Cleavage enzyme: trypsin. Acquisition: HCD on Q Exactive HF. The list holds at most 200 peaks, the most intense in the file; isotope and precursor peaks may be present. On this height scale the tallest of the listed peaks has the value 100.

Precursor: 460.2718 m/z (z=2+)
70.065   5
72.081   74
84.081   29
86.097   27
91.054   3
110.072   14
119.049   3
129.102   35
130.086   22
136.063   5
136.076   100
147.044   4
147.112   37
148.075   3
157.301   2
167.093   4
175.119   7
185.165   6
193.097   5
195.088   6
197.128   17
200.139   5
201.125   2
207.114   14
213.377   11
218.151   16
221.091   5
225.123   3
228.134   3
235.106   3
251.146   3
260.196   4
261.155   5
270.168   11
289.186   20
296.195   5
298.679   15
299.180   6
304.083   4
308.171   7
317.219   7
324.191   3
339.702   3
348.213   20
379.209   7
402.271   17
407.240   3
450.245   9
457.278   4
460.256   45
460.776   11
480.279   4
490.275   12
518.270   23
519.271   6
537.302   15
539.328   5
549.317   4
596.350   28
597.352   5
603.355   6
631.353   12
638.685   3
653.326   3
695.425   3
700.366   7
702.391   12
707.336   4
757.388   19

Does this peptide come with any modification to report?
Affirmative: cyclisation to pyroglutamate on the N-terminus.

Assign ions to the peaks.
y1 +K = 147.112; y2 +A = 218.151; y3 +A = 289.186; y4 +I = 402.271; y5 +H = 539.328; y5++ = 270.168; y6 +G = 596.350; y6++ = 298.679; y7 +V = 695.425; y7++ = 348.213; b2 +[Gln->pyro-Glu]-QL = 225.123; b3 +V = 324.191; b5 +GH = 518.270; b6 +I = 631.353; b7 +A = 702.391; y1-H2O = 129.102; y1-NH3 = 130.086; y2-H2O = 200.139; y2-NH3 = 201.125; y7-NH3++ = 339.702; b2-H2O = 207.114; a2 = 197.128; a3 = 296.195; a5 = 490.275; internal GH-CO = 167.093; internal GH = 195.088; internal GHI = 308.171; internal GHIA = 379.209; internal LVGH = 407.240; immonium V = 72.081; immonium K-NH3 = 84.081; immonium L/I = 86.097; immonium H = 110.072; y6++ iso1 = 299.180; b5 iso1 = 519.271; y6 iso1 = 597.352

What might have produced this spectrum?
- [Gln->pyro-Glu]-QLVGHIAAK [99%]

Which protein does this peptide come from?
Large ribosomal subunit protein uL6 (rplF, A0A1H4NBF3, Maribacter dokdonensis), residues 142 to 150 (shared; other genes: 1).

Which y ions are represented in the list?
y1, y2, y3, y4, y5, y6 and y7.